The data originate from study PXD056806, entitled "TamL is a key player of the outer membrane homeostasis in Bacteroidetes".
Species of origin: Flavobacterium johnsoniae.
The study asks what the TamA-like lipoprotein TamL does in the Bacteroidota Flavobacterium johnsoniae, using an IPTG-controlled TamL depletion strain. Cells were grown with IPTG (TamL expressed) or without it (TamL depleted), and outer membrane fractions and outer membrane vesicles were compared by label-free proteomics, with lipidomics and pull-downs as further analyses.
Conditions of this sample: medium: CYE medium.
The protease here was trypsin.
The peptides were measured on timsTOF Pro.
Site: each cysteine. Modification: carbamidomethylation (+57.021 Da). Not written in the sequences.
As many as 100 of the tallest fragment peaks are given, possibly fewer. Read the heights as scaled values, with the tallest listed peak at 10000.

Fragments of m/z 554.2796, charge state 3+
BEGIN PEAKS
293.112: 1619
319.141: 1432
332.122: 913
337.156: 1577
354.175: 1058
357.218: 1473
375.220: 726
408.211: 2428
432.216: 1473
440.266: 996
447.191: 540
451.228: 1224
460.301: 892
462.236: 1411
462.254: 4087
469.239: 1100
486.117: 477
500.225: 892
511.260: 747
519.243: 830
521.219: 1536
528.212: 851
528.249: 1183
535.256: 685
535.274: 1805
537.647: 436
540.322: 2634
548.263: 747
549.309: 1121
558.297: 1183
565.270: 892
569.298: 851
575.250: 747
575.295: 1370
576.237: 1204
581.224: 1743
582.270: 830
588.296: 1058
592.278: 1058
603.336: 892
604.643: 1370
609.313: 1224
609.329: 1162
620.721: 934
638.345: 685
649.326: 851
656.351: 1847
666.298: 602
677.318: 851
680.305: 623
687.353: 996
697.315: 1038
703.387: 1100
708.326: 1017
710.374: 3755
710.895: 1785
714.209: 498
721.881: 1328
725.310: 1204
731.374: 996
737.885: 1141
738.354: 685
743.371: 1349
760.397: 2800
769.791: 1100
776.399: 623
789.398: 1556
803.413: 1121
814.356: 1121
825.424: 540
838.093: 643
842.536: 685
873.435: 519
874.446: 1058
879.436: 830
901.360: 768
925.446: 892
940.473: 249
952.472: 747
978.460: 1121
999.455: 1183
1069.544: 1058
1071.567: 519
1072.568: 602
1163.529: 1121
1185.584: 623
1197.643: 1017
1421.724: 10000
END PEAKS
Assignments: y(3) = 375.22 | y(4) = 462.25 | y(5) = 609.33 | y(6) = 710.37 | y(7) = 873.44 | y(9) = 1069.54 | y(9)^2 = 535.27 | y(10) = 1197.64 | y(11)^2 = 656.35 | b(5) = 592.28 | y(3)-H2O = 357.22 | b(3)-H2O = 332.12 | b(5)-NH3 = 575.25
Interpretation: GYENKPVYTFSDLK (0.99)
Modifications: none; Formula: C77H113N17O24; Intensity explained: 19%; Cleavages seen: 8 of 13; From protein: Pectate lyase (BKM63_19820, A0A1J7BNB4); Neutral mass: 1659.817 Da